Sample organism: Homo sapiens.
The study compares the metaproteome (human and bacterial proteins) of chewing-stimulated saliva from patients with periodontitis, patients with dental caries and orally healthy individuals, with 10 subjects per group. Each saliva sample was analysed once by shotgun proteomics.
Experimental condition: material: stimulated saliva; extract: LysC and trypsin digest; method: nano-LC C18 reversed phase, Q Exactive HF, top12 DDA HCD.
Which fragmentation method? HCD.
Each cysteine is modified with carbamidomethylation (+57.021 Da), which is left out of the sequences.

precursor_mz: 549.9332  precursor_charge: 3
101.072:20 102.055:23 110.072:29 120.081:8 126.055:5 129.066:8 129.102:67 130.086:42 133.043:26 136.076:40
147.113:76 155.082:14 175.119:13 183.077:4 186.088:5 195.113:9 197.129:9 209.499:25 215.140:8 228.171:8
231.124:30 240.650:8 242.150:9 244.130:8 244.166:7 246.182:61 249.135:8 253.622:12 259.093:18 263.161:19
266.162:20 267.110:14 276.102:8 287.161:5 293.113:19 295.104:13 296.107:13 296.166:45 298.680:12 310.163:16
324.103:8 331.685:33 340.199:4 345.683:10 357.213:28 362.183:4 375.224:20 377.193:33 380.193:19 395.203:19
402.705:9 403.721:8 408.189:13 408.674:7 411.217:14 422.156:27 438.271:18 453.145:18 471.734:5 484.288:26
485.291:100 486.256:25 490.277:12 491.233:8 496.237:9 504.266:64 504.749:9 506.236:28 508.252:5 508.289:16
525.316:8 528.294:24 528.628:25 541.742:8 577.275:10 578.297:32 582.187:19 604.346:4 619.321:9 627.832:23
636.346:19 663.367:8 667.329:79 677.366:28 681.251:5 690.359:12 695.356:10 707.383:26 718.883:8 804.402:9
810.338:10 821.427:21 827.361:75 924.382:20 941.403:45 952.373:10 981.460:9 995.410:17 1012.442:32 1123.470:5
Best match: KHELQANCYEEVK (prob. 0.99)
Mass error: +3.3 ppm | Source protein: Cofilin-1 (CFL1, P23528) | Taxon: Homo sapiens | Measured neutral mass: 1646.778 Da | Residues whose order the peaks leave open: K1-H2
Annotated peaks: 667.329 y5, 147.113 y1, 827.361 y6, 129.102 y1-H2O, 504.266 y4, 246.182 y2, 941.403 y7, 130.086 y1-NH3, 136.076 Imm-Y, 377.193 b3-H2O, 1012.442 y8, 110.072 Imm-H, 357.213 y3-H2O, 422.156 int. YEE, 133.043 Imm-C(cam), 707.383 b6, 486.256 y4-H2O, 102.055 Imm-E, 821.427 b7, 101.072 Imm-Q, 375.224 y3, 266.162 b2, 924.382 y7-NH3, 293.113 int. YE, 636.346 b5, 380.193 int. HEL, 582.187 int. CYEE, 395.203 b3, 453.145 int. CYE, 259.093 int. EE, 995.410 y8-NH3, 508.289 b4, 310.163 b5-NH3^2, 411.217 b7^2, 267.110 int. HE, 296.107 int. CY-CO, 690.359 b6-NH3, 490.277 b4-H2O, 345.683 b6-NH3^2, 810.338 y6-NH3, 242.150 int. LQ, 619.321 b5-NH3, 981.460 b8, 402.705 b7-NH3^2, 804.402 b7-NH3, 491.233 b8^2, 324.103 int. CY, 249.135 b2-NH3, 228.171 y2-H2O, 508.252 int. HELQ, 186.088 int. AN, 1123.470 y9-NH3, 362.183 int. HEL-H2O